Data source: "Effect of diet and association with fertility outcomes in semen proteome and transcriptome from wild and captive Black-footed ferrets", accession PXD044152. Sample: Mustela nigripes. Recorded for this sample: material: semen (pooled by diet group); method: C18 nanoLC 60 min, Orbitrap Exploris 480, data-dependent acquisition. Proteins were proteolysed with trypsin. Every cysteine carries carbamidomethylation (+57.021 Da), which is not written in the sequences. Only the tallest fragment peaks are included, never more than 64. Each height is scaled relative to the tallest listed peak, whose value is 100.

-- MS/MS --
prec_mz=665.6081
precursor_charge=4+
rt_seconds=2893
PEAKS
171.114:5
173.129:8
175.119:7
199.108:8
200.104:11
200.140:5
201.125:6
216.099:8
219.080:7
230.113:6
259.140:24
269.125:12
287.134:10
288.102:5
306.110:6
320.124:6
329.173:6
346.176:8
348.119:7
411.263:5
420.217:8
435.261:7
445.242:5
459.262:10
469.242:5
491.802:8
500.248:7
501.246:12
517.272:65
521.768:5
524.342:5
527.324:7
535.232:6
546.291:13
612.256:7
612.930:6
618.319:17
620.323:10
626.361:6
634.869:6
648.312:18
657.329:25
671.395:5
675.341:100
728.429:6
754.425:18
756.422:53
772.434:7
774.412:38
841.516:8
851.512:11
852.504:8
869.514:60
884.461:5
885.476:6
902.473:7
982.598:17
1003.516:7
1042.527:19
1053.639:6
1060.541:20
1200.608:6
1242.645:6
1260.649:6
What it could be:
1. TPFISPLLIAQSMSIGTQVGTPTSGR, firm, 99%
PTMs: none
Formula: C117H195N31O37S
Calculated mass: 2658.4051 Da
Precursor error: -0.7 ppm
Backbone bonds with an ion: 18 of 25
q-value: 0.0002
Order not fixed by the main ion series: T1-P2, P6-L7, Q11-M13, S14-I15, T23-G25
Identified fragments: 175.119 is y1 +R, 420.217 is y4 +TSG, 517.272 is y5 +P, 259.140 is y5^2, 618.319 is y6 +T, 675.341 is y7 +G, 774.412 is y8 +V, 902.473 is y9 +Q, 1003.516 is y10 +T, 1060.541 is y11 +G, 1260.649 is y13 +SI, 199.108 is b2 +TP, 346.176 is b3 +F, 459.262 is b4 +I, 546.291 is b5 +S, 756.422 is b7 +PL, 869.514 is b8 +L, 982.598 is b9 +I, 1053.639 is b10 +A, 500.248 is y5-17, 657.329 is y7-18, 329.173 is y7-18^2, 884.461 is y9-18, 1042.527 is y11-18, 521.768 is y11-18^2, 1242.645 is y13-18, 851.512 is b8-18, 171.114 is a2, 728.429 is a7, 841.516 is a8, 173.129 is internal-IS-28, 200.104 is internal-AQ, 201.125 is internal-IS, 216.099 is internal-QS, 219.080 is internal-SM, 230.113 is internal-TQ, 269.125 is internal-AQS-18, 287.134 is internal-AQS, 288.102 is internal-SMS-18, 306.110 is internal-SMS, 411.263 is internal-ISPL, 445.242 is internal-PFIS